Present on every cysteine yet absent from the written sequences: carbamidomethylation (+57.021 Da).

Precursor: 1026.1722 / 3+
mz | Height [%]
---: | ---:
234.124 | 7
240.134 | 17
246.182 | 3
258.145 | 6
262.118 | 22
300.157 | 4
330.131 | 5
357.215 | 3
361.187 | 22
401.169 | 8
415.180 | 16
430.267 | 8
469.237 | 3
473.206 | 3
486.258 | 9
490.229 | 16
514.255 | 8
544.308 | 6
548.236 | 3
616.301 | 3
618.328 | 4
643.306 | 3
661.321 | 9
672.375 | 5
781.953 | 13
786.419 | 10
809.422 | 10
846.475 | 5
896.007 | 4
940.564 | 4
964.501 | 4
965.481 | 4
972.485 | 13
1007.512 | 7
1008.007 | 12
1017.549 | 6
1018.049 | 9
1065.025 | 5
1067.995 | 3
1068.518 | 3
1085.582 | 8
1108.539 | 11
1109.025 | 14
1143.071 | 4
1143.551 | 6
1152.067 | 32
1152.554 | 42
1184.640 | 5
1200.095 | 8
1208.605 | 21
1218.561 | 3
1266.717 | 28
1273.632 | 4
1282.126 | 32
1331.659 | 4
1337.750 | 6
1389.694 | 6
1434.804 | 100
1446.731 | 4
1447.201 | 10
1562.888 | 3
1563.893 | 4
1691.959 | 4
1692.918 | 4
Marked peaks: y2 = 246.18, y4 = 430.27, y5 = 544.31, y6 = 672.38, y7 = 809.42, y8 = 972.49, y9 = 1085.58, y10 = 1184.64, y18 2+ = 1007.51, y19 2+ = 1065.03, y20 2+ = 1108.54, y21 2+ = 1152.07, y22 2+ = 1208.61, y23 2+ = 1282.13, y24 2+ = 1331.66, b3 = 300.16, b4 = 415.18, b5 = 514.26, b6 = 661.32, y21-H2O 2+ = 1143.07, y21-NH3 2+ = 1143.55, y22-NH3 2+ = 1200.10, y23-NH3 2+ = 1273.63, b6-H2O = 643.31, a5 = 486.26, int DDV = 330.13, y18 2+ M+1 = 1008.01
What it could be:
#1 ALDDVFLSSDSSGRENQAVIYHQNPSVK: high, 99%
Calculated monoisotopic mass: 3075.4898 Da
Precursor error: +1.6 ppm
Explained intensity: 39%
Organism: Bacillus atrophaeus
Stretches of unproven order: A1-D3, S11-A18, P25-S26, V27-K28

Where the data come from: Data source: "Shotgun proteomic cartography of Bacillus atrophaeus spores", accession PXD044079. The biological source of the sample is Bacillus atrophaeus ATCC 9372. The proteins underwent trypsin digestion. Instrument: Q Exactive HF.